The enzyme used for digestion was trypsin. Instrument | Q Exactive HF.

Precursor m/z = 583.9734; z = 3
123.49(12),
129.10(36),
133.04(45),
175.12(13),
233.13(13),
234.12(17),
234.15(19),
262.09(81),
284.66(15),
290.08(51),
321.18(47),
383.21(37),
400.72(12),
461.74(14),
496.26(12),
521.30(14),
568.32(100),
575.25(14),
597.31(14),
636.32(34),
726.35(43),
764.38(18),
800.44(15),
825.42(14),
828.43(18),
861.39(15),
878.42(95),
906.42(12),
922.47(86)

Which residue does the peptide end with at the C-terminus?
Arginine, symbol R.

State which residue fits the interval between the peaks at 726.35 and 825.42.
gap=99.07; residue=valine (V); residue mass=99.07

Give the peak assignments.
y1 +R 175.12
y3 +HA 383.21
y5 +VD 597.31
y6 +E 726.35
y7 +V 825.42
y8 +P 922.47
y8++ 461.74
b5 568.32
b5++ 284.66
b7 +PY 828.43
a7 800.44

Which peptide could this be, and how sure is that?
SVRPQPYPVEVDHAR (prob. 0.99)

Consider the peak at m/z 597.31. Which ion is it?
That peak, m/z 597.31, is y5: the last 5 residues (VDHAR), charge 1+.

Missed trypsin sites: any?
There are none.

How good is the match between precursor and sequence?
The expected m/z is 583.9725, making the error +1.5 ppm.

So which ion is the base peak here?
The annotation at m/z 568.32 is b5, which stands for the first 5 residues (SVRPQ), charge 1+.